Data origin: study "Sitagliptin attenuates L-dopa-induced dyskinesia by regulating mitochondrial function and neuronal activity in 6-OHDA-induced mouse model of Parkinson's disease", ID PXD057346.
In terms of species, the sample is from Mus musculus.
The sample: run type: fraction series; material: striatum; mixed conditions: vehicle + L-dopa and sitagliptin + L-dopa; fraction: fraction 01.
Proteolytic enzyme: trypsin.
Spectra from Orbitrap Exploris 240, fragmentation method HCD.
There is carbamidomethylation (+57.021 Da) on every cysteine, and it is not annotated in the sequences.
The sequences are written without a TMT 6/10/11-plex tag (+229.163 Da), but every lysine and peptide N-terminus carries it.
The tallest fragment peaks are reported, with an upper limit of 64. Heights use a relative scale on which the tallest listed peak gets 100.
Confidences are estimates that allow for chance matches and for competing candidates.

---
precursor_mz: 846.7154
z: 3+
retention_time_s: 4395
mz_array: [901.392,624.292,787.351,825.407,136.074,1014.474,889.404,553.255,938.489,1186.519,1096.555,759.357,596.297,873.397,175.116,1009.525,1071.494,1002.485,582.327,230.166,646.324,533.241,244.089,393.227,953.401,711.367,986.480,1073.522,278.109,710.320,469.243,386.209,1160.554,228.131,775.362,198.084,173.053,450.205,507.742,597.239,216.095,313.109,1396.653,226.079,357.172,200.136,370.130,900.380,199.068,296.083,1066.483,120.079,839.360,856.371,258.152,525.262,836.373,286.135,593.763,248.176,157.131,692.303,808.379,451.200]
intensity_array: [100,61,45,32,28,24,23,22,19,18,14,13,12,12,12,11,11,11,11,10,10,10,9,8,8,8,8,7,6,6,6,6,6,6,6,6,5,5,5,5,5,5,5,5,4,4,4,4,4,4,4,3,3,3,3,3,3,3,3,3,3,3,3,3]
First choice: YCAYNIGDQSAINELM[+15.9949]QM[+15.9949]R - 0.99
Modified residues: oxidation on M16 and oxidation on M18
Chemical formula: C103[13C]4H169N28[15N]O36S3
Theoretical neutral mass: 2537.1552 Da
Mass error: -12.1 ppm
Share of listed intensity explained: 77%
Bonds covered: 15 of 18
Protein: Signal recognition particle subunit SRP68 (Srp68, Q8BMA6)
Protein positions: 245-263
Order not shown by the fragments: Q9-A11, Q17-M18
Peak annotations:
  901.392 b5
  624.292 b3
  787.351 b4
  136.074 immonium Y
  1014.474 b6
  889.404 y7-CH4SO
  553.255 b2
  1186.519 b8
  759.357 a4
  596.297 a3
  873.397 a5
  175.116 y1
  1071.494 b7
  1002.485 y8-CH4SO
  230.166 cleaved tag
  646.324 y5-CH4SO
  533.241 y4-CH4SO
  244.089 int DQ
  393.227 b1
  953.401 y7
  986.480 a6
  1073.522 y9-CH4SO
  278.109 int YN
  710.320 y5
  386.209 y3-CH4SO
  1160.554 y10-CH4SO
  228.131 int NI
  775.362 y6-CH4SO
  198.084 int QS-H2O
  173.053 int GD
  450.205 y3
  597.239 y4
  216.095 int QS
  357.172 int INE
  200.136 int NI-CO
  1066.483 y8
  839.360 y6
  258.152 y2-CH4SO
  525.262 a2
  286.135 int IGD